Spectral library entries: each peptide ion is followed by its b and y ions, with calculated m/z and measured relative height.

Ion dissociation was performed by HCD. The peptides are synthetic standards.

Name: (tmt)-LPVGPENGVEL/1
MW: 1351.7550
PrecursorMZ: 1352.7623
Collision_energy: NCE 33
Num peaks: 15
343.254 100 b1
440.307 19 b2
531.277 3 y5
539.375 64 b3
596.397 41 b4
693.450 2 b5
757.373 16 y7
814.394 23 y8
822.492 17 b6
913.463 3 y9
936.535 16 b7
993.557 17 b8
1010.515 75 y10
1092.625 16 b9
1221.668 14 b10

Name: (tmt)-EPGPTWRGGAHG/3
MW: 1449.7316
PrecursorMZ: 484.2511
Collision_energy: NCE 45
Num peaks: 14
213.098 40 y2
359.213 100 b1
398.178 10 y5
456.266 16 b2
469.733 7 y9(2+)
513.287 72 b3
527.288 7 b7(2+)
555.798 7 b8(2+)
584.309 29 b9(2+)
610.340 6 b4
619.828 8 b10(2+)
711.387 22 b5
740.359 9 y7
897.467 9 b6

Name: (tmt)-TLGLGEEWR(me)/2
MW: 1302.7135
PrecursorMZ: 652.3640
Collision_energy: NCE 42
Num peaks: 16
189.135 91 y1
331.218 61 b1
375.214 100 y2
444.302 23 b2
501.323 42 b3
504.257 16 y3
614.407 19 b4
633.299 2 y4
671.429 25 b5
690.321 7 y5
800.472 31 b6
803.405 4 y6
860.426 11 y7
929.514 20 b7
973.510 9 y8
1115.593 2 b8

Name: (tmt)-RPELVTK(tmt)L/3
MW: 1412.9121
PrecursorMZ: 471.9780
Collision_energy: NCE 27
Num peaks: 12
132.102 12 y1
193.639 13 b1(2+)
295.707 8 y3(2+)
306.687 78 b3(2+)
363.229 40 b4(2+)
386.271 12 b1
412.763 53 b5(2+)
463.287 27 b6(2+)
489.360 49 y2
590.407 100 y3
689.476 29 y4
802.560 22 y5

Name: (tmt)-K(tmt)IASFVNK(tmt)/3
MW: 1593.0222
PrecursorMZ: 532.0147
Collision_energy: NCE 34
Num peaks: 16
294.218 31 b1(2+)
350.760 45 b2(2+)
376.276 54 y1
386.278 100 b3(2+)
429.794 75 b4(2+)
490.319 90 y2
503.328 83 b5(2+)
552.863 52 b6(2+)
587.428 9 b1
589.387 47 y3
609.884 18 b7(2+)
736.456 29 y4
771.549 10 b3
823.488 39 y5
894.525 30 y6
1007.609 10 y7

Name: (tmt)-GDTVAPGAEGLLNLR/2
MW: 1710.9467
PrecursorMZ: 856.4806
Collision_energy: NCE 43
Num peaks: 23
175.119 51 y1
287.192 14 b1
288.203 13 y2
402.219 100 b2
503.266 72 b3
515.330 5 y4
602.335 56 b4
628.414 2 y5
673.372 61 b5
685.436 26 y6
770.425 1 b6
814.478 2 y7
827.446 6 b7
885.515 2 y8
898.483 4 b8
942.537 4 y9
1027.526 3 b9
1039.589 18 y10
1084.547 8 b10
1110.627 8 y11
1197.631 2 b11
1209.695 4 y12
1310.743 9 y13

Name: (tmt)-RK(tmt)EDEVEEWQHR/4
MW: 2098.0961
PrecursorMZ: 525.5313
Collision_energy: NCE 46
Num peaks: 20
156.593 3 y2(2+)
175.119 64 y1
193.639 3 b1(2+)
291.529 18 b3(3+)
312.178 25 y2
329.871 100 b4(3+)
372.885 23 b5(3+)
386.271 4 b1
405.908 3 b6(3+)
436.790 5 b3(2+)
440.236 27 y3
448.922 6 b7(3+)
491.936 2 b8(3+)
494.303 64 b4(2+)
558.824 27 b5(2+)
608.359 8 b6(2+)
626.316 22 y4
672.880 18 b7(2+)
755.358 11 y5
884.401 9 y6

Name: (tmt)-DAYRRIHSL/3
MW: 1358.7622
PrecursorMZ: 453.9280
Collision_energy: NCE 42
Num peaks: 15
110.071 100 immonium H
132.102 15 y1
219.134 12 y2
345.197 38 b1
356.193 5 y3
368.203 7 b4(2+)
416.234 45 b2
446.254 6 b5(2+)
472.775 4 y7(2+)
502.796 6 b6(2+)
508.293 9 y8(2+)
571.325 2 b7(2+)
579.298 9 b3
625.378 2 y5
735.399 5 b4

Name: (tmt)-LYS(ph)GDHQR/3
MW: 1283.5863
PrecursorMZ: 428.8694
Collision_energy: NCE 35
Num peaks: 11
175.119 56 y1
220.622 100 y3(2+)
278.135 12 y4(2+)
303.178 96 y2
306.646 5 y5(2+)
343.254 50 b1
440.236 56 y3
506.318 10 b2
555.263 16 y4
612.285 3 y5
845.364 8 b5

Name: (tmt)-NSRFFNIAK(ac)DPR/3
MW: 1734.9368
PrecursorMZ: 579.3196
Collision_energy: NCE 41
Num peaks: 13
175.119 34 y1
272.172 100 y2
294.177 3 b3(2+)
344.213 2 b1
431.245 1 b2
498.267 8 b6(2+)
554.809 4 b7(2+)
590.327 4 b8(2+)
675.380 3 b9(2+)
732.893 6 b10(2+)
734.415 2 b4
995.526 3 b6
1179.647 1 b8

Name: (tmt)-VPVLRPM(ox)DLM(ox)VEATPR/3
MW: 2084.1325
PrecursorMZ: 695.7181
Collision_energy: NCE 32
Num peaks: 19
175.119 13 y1
272.172 13 y2
329.239 100 b1
397.776 26 b5(2+)
444.257 35 y4
525.360 13 b3
573.299 6 y5
577.334 32 b8(2+)
633.876 3 b9(2+)
646.305 6 y11(2+)
672.367 10 y6
707.393 6 b10(2+)
756.928 3 b11(2+)
819.403 3 y7
821.449 16 b12(2+)
856.967 6 b13(2+)
878.958 52 y15(2+)
907.491 10 b14(2+)
932.487 35 y8

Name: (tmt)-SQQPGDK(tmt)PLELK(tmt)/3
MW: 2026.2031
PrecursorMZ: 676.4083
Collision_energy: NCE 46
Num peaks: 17
317.202 84 b1
376.276 76 y1
445.261 100 b2
489.360 63 y2
573.319 83 b3
593.402 21 y6(2+)
618.402 34 y3
648.869 5 b8(2+)
650.916 3 y7(2+)
727.394 7 b5
727.953 9 y9(2+)
731.486 14 y4
769.933 4 b10(2+)
828.539 68 y5
842.421 61 b6
1185.797 3 y6
1296.731 3 b8

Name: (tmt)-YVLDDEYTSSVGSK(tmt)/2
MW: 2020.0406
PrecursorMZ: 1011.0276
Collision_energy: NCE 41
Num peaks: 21
376.276 33 y1
393.234 100 b1
463.308 19 y2
492.302 57 b2
520.329 53 y3
605.386 18 b3
619.398 18 y4
706.430 15 y5
720.413 39 b4
793.462 21 y6
835.440 52 b5
894.509 14 y7
964.482 26 b6
1057.573 9 y8
1127.546 12 b7
1186.615 7 y9
1228.594 4 b8
1301.642 7 y10
1315.625 2 b9
1416.669 4 y11
1529.753 2 y12